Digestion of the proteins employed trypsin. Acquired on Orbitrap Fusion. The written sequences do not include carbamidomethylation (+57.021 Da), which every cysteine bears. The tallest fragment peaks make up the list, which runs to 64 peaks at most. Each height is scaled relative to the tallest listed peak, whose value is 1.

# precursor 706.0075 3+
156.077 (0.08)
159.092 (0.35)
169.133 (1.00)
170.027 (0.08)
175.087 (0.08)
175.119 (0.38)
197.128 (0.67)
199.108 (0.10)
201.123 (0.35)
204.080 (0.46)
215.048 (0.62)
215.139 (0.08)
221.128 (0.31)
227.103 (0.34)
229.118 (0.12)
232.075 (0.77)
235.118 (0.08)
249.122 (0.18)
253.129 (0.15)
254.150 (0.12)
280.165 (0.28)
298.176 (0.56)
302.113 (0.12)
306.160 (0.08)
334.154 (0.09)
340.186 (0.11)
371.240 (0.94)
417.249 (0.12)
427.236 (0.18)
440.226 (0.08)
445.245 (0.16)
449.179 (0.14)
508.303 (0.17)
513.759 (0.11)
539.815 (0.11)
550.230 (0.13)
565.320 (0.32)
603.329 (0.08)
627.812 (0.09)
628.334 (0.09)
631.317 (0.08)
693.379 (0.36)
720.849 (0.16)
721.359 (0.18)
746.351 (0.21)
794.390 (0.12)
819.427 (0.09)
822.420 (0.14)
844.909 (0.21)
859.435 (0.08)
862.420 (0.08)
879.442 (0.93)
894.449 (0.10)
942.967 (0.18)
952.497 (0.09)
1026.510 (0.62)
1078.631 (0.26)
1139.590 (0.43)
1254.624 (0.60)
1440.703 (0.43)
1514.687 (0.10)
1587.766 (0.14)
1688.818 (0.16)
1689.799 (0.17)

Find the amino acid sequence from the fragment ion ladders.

The precursor sits at m/z 706.0075 with charge 3+, so the neutral mass is 2115.001 Da.

Reading from the C-terminal end, the y series starts at water plus a proton (19.018):
y1 175.119: +156.101 = R
y3 371.240: +196.121 = a gap, perhaps P + V
y4 508.303: +137.063 = H
y5 565.320: +57.017 = G
y6 693.379: +128.059 = Q
y7 822.420: +129.041 = E
y8 879.442: +57.022 = G
y9 1026.510: +147.068 = F
y10 1139.590: +113.080 = L/I
y11 1254.624: +115.034 = D
y12 1440.703: +186.079 = W
y13 1587.766: +147.063 = F
y14 1688.818: +101.052 = T
Whole peptide (MH+) minus the last y ion: 427.19 = an unread stretch

What the steps support is [427.19 Da]TFWDLFGEQGH[196.121 Da]R; they leave the rest open. Each L may be isoleucine.

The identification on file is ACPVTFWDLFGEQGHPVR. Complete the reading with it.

The gap of 427.19 is AC(+57.02)PV, calculated 427.189.
The gap of 196.121 is PV, calculated 196.121.
Peptide mass: 2115.000 Da (calculated).

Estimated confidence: 99%
What each peak is: immonium W 159.092; int PV-CO 169.133; y1 175.119; int PV 197.128; int VT 201.123; a2 204.080; int TF-CO 221.128; int DL 229.118; b2 232.075; int HP 235.118; int TF 249.122; int PVT-H2O 280.165; int PVT 298.176; int WD 302.113; int FW-CO 306.160; int FW 334.154; y3 371.240; y8++ 440.226; int PVTF 445.245; int FWD 449.179; y4 508.303; y9++ 513.759; int TFWD 550.230; y5 565.320; y11++ 627.812; y6 693.379; y12++ 720.849; int PVTFWD 746.351; y13++ 794.390; y7 822.420; y14++ 844.909; y8-NH3 862.420; y8 879.442; y15++ 894.449; y16++ 942.967; y9 1026.510; y10 1139.590; y11 1254.624; y12 1440.703; y13 1587.766; y14 1688.818